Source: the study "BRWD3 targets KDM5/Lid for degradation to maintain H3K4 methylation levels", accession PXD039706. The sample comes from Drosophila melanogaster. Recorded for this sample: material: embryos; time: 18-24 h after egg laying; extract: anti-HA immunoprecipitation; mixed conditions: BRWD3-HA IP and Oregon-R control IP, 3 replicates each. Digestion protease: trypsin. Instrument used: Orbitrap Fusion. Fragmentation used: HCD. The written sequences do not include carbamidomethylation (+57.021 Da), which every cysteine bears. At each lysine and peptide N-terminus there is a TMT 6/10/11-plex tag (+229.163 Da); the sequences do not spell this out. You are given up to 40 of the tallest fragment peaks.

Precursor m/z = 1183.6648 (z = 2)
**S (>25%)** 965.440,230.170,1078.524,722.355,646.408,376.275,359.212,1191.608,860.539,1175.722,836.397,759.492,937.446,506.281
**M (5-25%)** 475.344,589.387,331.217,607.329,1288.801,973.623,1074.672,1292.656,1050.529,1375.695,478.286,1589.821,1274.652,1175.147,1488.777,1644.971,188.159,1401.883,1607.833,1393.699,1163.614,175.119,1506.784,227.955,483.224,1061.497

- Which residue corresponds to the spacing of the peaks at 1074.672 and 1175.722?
  The spacing comes out at 101.050. That corresponds to threonine (T), residue mass 101.048.

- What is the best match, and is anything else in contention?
  EFTDNELITTLTIGNVK
Posterior probability: 0.99

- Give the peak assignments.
  y1 at 376.28 | y2 at 475.34 | y3 at 589.39 | y4 at 646.41 | y5 at 759.49 | y6 at 860.54 | y7 at 973.62 | y8 at 1074.67 | y9 at 1175.72 | y10 at 1288.80 | y11 at 1401.88 | y13 at 1644.97 | b1 at 359.21 | b2 at 506.28 | b3 at 607.33 | b4 at 722.36 | b5 at 836.40 | b6 at 965.44 | b7 at 1078.52 | b8 at 1191.61 | b9 at 1292.66 | b10 at 1393.70 | b11 at 1506.78 | b12 at 1607.83 | b7-NH3 at 1061.50 | b9-H2O at 1274.65 | b10-H2O at 1375.70 | b11-H2O at 1488.78 | b12-H2O at 1589.82 | a1 at 331.22 | a2 at 478.29 | a6 at 937.45 | a7 at 1050.53 | a8 at 1163.61 | prec-NH3²⁺ at 1175.15 | intact tag at 230.17

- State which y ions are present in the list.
  y1, y2, y3, y4, y5, y6, y7, y8, y9, y10, y11 and y13.

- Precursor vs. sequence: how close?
  Since the calculated m/z is 1183.6646, the error works out to +0.2 ppm.

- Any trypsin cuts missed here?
  The peptide contains none.